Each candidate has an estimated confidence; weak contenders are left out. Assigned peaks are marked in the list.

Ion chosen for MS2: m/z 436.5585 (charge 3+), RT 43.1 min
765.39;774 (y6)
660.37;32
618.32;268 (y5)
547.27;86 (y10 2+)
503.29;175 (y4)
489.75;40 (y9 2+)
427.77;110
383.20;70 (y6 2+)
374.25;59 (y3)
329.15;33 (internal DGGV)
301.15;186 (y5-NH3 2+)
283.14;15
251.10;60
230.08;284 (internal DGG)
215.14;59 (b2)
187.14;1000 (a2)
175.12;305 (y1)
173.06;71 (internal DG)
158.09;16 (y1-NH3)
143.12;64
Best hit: TLDGGVFDQ[Deamidated]AKR (prob. 99%)
PTMs: deamidation on Q9
Molecular formula: C56H90N16O20
Share of listed intensity explained: 92%
Cleavages seen: 7 of 11
Stretches of unproven order: T1-L2, G4-V6, A10-K11

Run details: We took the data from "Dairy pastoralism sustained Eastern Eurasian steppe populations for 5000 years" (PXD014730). Dental calculus demineralized, proteins extracted with a modified SP3 protocol, digested and analysed by LC-MS/MS on a Thermo Q Exactive. Peptides were produced with trypsin as the protease. The spectra were recorded on Q Exactive.